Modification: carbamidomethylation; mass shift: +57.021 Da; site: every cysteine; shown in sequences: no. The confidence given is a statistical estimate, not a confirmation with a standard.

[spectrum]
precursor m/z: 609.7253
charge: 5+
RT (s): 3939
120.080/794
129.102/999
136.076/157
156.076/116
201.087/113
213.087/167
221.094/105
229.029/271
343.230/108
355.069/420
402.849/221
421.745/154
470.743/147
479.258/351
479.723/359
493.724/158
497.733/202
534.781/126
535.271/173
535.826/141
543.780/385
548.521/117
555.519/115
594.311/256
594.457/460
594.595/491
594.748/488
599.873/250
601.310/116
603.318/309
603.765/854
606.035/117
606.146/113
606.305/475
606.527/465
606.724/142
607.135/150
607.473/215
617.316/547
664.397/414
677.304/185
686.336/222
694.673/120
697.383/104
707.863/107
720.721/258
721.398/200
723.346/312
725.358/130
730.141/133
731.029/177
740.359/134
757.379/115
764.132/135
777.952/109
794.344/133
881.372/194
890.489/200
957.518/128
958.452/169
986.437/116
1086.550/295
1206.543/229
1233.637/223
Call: KAEEIDAKAEEEFNIEKGRLVQTQRL
Assignment confidence: probable, 90%
Mods: none; Calculated mass: 3043.5938 Da; Residues the ladder does not order: K1-D6, A9-F13, N14-I15, G18-L26
Assignments:
m/z 120.080: F immonium
m/z 535.826: y9++
m/z 599.873: y10++
m/z 664.397: y11++
m/z 686.336: b6
m/z 720.721: y18+++
m/z 757.379: b7
m/z 777.952: y13++
Likely co-fragmented peptide: KLRFPAEDEFPDLSAHNNHMA (4+), giving y2 221.094, y7 794.344, y8 881.372, b8 957.518, y11 1206.543, b10 1233.637

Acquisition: Organism(s): Homo sapiens. Sample conditions: material: frontal cortex; clinical group: Alzheimer's disease. Enzymatic digestion was performed using Lys-N. Instrument = Orbitrap Eclipse; fragmentation = HCD.